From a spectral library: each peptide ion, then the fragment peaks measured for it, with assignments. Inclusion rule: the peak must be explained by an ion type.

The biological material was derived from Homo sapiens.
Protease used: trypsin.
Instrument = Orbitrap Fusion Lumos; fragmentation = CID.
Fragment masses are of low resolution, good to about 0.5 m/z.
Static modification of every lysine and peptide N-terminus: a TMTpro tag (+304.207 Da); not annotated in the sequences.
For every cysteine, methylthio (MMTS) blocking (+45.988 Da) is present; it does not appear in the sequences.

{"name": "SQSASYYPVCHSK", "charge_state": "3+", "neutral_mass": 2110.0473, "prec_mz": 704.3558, "mass_to_charge": [412.8, 451.4, 511.0, 538.3, 539.3, 592.5, 675.4, 678.3, 698.7, 747.4, 765.4, 787.5, 824.4, 825.4, 831.2, 928.5, 929.5, 1020.5, 1021.6, 1091.5, 1092.5], "rel_int": [0.23, 0.32, 1.00, 0.66, 0.18, 0.14, 0.30, 0.22, 0.42, 0.15, 0.19, 0.26, 0.27, 0.15, 0.27, 0.30, 0.16, 0.43, 0.28, 0.66, 0.54], "annotation": ["y4++", "y1", "y6++", "y2", "y2 iso1", "y7++", "y3", "b4", "p-H2O+++", "b5-H2O", "b5", "b11++ or y11-H2O++", "y4", "y4 iso1", "b12++", "b6", "b6 iso1", "y6", "y6 iso1", "b7", "b7 iso1"]}
Assignment confidence: high, 99%